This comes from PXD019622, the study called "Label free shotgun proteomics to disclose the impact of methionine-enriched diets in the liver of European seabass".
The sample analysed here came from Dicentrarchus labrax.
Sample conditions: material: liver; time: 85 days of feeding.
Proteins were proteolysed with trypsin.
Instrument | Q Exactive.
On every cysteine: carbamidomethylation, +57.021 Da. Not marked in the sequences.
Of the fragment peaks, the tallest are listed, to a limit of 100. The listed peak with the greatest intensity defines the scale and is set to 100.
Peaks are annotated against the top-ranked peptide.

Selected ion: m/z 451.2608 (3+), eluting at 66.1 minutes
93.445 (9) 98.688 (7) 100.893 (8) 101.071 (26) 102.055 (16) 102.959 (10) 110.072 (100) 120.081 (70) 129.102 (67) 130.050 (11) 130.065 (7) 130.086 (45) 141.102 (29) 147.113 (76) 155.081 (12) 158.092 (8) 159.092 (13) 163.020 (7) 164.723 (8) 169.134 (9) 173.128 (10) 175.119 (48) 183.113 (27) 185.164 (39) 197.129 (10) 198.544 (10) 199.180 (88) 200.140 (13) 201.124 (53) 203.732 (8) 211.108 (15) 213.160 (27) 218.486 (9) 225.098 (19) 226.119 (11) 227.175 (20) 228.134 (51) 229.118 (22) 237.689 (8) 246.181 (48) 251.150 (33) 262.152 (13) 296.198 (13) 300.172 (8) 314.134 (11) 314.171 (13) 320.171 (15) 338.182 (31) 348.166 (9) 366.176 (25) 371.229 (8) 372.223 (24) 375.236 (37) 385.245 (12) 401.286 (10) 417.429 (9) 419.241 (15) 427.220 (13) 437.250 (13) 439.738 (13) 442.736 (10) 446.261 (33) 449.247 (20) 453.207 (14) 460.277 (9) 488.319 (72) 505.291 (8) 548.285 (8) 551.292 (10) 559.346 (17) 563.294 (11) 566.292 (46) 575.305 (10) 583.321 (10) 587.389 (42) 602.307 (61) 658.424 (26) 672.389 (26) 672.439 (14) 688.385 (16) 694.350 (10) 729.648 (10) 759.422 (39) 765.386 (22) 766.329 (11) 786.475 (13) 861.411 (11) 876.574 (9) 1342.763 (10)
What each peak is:
175.119 y1+
262.152 y2+
375.236 y3+
488.319 y4+
587.389 y5+
658.424 y6+
786.475 y7+
251.150 b2+
338.182 b3+
437.250 b4+
566.292 b5+
694.350 b6+
765.386 b7+
158.092 y1-NH3+
320.171 b3-H2O+
419.241 b4-H2O+
548.285 b5-H2O+
101.071 Imm-Q
102.055 Imm-E
110.072 Imm-H
Suggested sequence: HLSVEQAVLLSR
P(correct): 99%
Also possible: none
Elemental formula: C59H102N18O18
Precursor mass error: -1.0 ppm
Intensity explained: 30%
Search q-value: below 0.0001
Neutral mass: 1350.761 Da